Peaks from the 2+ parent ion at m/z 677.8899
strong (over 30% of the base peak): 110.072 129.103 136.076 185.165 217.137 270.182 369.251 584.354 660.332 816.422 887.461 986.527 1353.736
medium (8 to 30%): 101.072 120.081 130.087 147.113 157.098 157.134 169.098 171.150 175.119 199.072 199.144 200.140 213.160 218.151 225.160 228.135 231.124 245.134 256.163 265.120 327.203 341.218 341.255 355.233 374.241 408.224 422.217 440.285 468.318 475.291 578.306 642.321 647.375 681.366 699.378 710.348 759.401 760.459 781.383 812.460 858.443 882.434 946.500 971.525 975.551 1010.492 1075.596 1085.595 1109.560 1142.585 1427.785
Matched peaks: 147.113 y1+ +K, 218.151 y2+ +A, 374.241 y4+ +GV, 660.332 y7+ +GND, 759.401 y8+ +V, 816.422 y9+ +G, 887.461 y10+ +A, 986.527 y11+ +V, 1085.595 y12+ +V, 157.098 b2+ +GV, 270.182 b3+ +I, 369.251 b4+ +V, 468.318 b5+ +V, 130.087 y1-NH3+, 200.140 y2-H2O+, 642.321 y7-H2O+, 129.103 a2+, 341.255 a4+, 171.150 int. VV-CO, 185.165 int. VI-CO, 199.144 int. VV, 213.160 int. VI, 228.135 int. VAG, 327.203 int. VVAG
Match: GVIVVAGVGNDGVAK
Confidence: 99%
PTMs: none; Precursor error: +2.7 ppm; Cleavages seen: 10 of 14; Taxon: Streptomyces rimosus; Precursor neutral mass: 1353.765 Da; Residues whose order the peaks leave open: G1-V2, G9-D11, G12-V13

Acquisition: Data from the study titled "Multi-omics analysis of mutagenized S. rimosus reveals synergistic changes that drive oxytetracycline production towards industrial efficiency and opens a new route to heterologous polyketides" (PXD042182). The sample originates from Streptomyces rimosus subsp. rimosus. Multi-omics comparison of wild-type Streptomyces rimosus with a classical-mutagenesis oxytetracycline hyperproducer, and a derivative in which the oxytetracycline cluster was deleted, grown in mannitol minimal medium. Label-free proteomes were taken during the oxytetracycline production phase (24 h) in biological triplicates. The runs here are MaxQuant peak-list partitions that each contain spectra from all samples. Sample details: material: cells. Enzyme: trypsin. Instrument used: Q Exactive HF. Note that fragments of known charge are reported as if singly charged.